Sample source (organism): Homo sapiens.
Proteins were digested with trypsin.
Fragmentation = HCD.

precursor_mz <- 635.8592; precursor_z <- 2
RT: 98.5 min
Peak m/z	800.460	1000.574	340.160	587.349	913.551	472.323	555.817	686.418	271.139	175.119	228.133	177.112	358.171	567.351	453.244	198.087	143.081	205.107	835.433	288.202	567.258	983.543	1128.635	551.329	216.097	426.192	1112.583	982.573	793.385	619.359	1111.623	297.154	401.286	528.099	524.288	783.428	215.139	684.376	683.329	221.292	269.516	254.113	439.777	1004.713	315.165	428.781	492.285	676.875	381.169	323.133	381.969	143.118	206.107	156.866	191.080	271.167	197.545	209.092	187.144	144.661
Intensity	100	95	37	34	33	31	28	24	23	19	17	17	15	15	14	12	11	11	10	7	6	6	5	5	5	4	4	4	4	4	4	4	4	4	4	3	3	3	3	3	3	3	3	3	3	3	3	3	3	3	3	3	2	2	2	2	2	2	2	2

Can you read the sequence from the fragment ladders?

The precursor has m/z 635.8592 and charge 2+, which gives a neutral mass of 1269.704 Da.

y ladder, starting at 19.018 for water plus a proton, read from the C-terminus:
y1 175.119: +156.101 = R
y2 288.202: +113.083 = L/I
y3 401.286: +113.084 = L/I
y4 472.323: +71.037 = A
y5 587.349: +115.026 = D
y6 686.418: +99.069 = V
y7 800.460: +114.042 = N
y8 913.551: +113.091 = L/I
y9 1000.574: +87.023 = S
y10 1128.635: +128.061 = Q
Remaining mass between the last y ion and MH+: 142.08 = perhaps A + A

b series, read from the N-terminus, starting from a proton (1.007):
b ion 143.081: +142.074 = perhaps A + A
b ion 271.139: +128.058 = Q
b ion 358.171: +87.032 = S

The steps fix [142.074 Da]QSLNVDALLR, where a mass stands for residues that they leave open. I and L are not distinguished.

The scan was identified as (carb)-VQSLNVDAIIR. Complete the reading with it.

142.074 = (carb)-V (calculated 142.074)
Total: 1269.704 Da calculated, 1269.704 Da from the precursor.

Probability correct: 99%
What each peak is: 143.081 [b1], 175.119 [y1], 198.087 [QS-H2O internal], 216.097 [QS internal], 228.133 [LN internal], 254.113 [b2-NH3], 271.139 [b2], 288.202 [y2], 297.154 [SLN-H2O internal], 315.165 [SLN internal], 340.160 [b3-H2O], 358.171 [b3], 401.286 [y3], 453.244 [b4-H2O], 472.323 [y4], 555.817 [y10-H2O++], 587.349 [y5], 686.418 [y6], 783.428 [y7-NH3], 800.460 [y7], 913.551 [y8], 982.573 [y9-H2O], 983.543 [y9-NH3], 1000.574 [y9], 1128.635 [y10]